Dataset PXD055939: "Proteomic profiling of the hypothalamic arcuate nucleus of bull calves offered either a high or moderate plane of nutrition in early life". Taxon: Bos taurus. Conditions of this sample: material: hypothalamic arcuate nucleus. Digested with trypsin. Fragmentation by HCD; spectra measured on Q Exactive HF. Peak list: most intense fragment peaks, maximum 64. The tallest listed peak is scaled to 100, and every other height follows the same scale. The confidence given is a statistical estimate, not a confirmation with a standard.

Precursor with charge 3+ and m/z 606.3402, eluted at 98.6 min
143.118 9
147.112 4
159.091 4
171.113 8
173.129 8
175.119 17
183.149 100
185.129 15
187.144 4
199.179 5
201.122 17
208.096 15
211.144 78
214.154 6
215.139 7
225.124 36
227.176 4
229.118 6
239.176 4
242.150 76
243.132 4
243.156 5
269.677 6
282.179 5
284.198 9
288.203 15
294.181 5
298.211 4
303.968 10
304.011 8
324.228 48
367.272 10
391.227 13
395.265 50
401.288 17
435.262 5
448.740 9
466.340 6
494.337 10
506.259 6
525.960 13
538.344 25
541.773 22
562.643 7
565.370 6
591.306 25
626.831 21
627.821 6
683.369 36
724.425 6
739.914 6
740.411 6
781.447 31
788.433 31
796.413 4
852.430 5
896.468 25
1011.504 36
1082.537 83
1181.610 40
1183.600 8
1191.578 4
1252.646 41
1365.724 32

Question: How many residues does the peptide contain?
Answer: It has 16 residues.

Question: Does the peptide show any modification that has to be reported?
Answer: Nope.

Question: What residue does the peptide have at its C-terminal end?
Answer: Arginine (R).

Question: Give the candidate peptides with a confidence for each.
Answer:
1) IQPILAVADDGWHILR	very high

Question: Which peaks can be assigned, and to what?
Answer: {"143.118": "int. AV-CO", "159.091": "immonium W", "171.113": "int. AV", "175.119": "y1", "183.149": "int. PI-CO", "185.129": "int. LA", "199.179": "int. IL-CO", "211.144": "int. PI", "214.154": "a2", "225.124": "b2-NH3", "227.176": "int. IL", "242.150": "b2", "269.677": "y4 2+", "284.198": "int. LAV", "288.203": "y2", "298.211": "int. ILA", "324.228": "int. PIL", "391.227": "y6 2+", "395.265": "int. PILA", "401.288": "y3", "435.262": "b4-NH3", "448.740": "y7 2+", "494.337": "int. PILAV", "506.259": "y8 2+", "525.960": "y14 3+", "538.344": "y4", "541.773": "y9 2+", "565.370": "b5", "591.306": "y10 2+", "626.831": "y11 2+", "683.369": "y12 2+", "724.425": "y5", "739.914": "y13 2+", "740.411": "y13 2+ isotope", "781.447": "y6", "788.433": "y14 2+", "896.468": "y7", "1011.504": "y8", "1082.537": "y9", "1181.610": "y10", "1252.646": "y11", "1365.724": "y12"}